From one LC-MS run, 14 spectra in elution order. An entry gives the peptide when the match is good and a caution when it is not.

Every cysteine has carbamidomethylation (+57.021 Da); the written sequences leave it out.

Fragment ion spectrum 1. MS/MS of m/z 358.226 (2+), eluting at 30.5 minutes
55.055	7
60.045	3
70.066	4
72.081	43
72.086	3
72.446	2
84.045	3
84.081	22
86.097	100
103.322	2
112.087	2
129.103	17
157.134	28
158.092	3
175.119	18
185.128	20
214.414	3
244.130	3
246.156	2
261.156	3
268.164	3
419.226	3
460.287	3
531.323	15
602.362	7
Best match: LAATLAR
Probability correct: 90%
Cleavages seen: 5 of 6
Interpreted peaks: 175.12 -> y1, 246.16 -> y2, 460.29 -> y4, 531.32 -> y5, 602.36 -> y6, 185.13 -> b2, 158.09 -> y1-NH3, 157.13 -> a2, 244.13 -> internal AAT, 86.10 -> L/I immonium, 112.09 -> R-NH3 immonium

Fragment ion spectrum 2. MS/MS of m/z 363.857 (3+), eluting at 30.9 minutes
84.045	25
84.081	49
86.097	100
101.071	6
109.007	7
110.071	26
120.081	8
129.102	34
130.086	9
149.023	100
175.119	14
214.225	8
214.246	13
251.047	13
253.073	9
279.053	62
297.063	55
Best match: unidentified

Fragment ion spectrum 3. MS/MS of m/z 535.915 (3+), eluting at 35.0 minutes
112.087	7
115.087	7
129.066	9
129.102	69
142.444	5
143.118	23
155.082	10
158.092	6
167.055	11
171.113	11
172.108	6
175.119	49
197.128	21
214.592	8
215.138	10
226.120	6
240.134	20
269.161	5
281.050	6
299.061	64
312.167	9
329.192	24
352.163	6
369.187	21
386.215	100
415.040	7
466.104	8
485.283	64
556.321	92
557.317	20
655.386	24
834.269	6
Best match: no confident match

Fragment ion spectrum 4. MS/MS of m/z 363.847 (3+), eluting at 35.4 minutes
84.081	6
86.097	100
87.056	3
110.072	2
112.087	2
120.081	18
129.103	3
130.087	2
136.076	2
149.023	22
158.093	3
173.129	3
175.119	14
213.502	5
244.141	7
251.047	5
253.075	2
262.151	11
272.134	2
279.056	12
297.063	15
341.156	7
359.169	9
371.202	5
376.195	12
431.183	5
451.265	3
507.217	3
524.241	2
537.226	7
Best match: no confident match

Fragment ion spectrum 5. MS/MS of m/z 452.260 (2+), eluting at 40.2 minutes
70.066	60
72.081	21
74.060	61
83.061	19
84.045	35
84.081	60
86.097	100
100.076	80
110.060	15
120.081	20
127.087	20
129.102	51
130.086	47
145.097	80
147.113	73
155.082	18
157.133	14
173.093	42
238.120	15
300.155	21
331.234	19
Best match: none found

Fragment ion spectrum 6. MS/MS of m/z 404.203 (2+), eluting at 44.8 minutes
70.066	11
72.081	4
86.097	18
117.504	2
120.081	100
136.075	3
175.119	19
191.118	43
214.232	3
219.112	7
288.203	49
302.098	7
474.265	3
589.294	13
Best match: AFDADLR
Probability correct: 75%
Interpreted peaks: 175.12 -> y1, 288.20 -> y2, 474.27 -> y4, 589.29 -> y5, 219.11 -> b2, 191.12 -> a2, 302.10 -> internal DAD, 86.10 -> L/I immonium, 120.08 -> F immonium

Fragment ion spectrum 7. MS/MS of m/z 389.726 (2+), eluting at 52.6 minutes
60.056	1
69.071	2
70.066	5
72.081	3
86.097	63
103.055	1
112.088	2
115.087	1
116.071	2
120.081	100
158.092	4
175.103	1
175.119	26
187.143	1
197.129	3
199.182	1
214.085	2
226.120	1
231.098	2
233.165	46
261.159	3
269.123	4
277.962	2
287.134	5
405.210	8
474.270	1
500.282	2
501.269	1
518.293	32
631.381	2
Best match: none found

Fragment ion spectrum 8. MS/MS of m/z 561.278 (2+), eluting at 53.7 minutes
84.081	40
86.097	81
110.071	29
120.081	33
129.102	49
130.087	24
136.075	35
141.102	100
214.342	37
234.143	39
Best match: KWLDTDESK
Probability correct: 60%
Interpreted peaks: 234.14 -> y2, 129.10 -> y1-H2O, 130.09 -> y1-NH3, 84.08 -> K-NH3 immonium, 86.10 -> L/I immonium

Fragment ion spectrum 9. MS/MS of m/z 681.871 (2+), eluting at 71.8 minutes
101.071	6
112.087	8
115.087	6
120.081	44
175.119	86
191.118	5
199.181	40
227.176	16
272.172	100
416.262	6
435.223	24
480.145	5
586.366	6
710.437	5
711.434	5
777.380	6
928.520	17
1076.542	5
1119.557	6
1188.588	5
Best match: no reliable match

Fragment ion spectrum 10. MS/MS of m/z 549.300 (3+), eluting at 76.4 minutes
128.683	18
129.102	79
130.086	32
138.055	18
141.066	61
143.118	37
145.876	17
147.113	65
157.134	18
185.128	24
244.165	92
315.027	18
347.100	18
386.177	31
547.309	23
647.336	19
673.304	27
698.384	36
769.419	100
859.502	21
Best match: unidentified

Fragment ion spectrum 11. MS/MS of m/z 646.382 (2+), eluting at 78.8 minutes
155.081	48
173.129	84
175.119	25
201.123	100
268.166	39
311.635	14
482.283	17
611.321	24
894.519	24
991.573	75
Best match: SLVPGLLEVAHR picked at isotope +1
Probability correct: 90%
Cleavages seen: 6 of 11
Interpreted peaks: 175.12 -> y1, 482.28 -> y4, 611.32 -> y5, 894.52 -> y8, 991.57 -> y9, 201.12 -> b2, 173.13 -> a2, 155.08 -> internal PG, 268.17 -> internal PGL

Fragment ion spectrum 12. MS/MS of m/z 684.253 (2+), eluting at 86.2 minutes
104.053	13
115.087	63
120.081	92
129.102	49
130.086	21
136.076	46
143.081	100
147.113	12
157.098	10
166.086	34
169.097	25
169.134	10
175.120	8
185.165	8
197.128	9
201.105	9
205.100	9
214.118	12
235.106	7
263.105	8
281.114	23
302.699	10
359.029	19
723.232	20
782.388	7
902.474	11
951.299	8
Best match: no reliable match

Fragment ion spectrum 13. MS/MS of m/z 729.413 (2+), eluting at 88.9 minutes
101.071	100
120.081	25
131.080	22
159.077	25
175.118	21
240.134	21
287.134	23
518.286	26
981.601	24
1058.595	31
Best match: SAQLGLSVAIIEEK
Probability correct: 85%
Cleavages seen: 4 of 13
Interpreted peaks: 518.29 -> y4, 1058.60 -> y10, 159.08 -> b2, 287.13 -> b3, 131.08 -> a2, 101.07 -> Q immonium

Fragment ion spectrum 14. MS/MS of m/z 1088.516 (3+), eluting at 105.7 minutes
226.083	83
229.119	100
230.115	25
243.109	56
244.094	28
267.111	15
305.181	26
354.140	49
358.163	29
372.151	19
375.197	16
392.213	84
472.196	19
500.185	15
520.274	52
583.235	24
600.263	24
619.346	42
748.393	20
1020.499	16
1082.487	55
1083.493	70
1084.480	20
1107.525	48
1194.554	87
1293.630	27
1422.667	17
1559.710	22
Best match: unidentified

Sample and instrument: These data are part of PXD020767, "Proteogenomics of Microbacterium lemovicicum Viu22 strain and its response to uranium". Material from Microbacterium sp. LEw-1055 was analysed. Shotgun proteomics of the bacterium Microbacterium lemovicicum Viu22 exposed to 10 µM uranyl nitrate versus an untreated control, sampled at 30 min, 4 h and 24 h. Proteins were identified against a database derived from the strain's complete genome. Sample details: strain: Viu22. The enzyme used for digestion was trypsin. Acquisition was done on Q Exactive HF.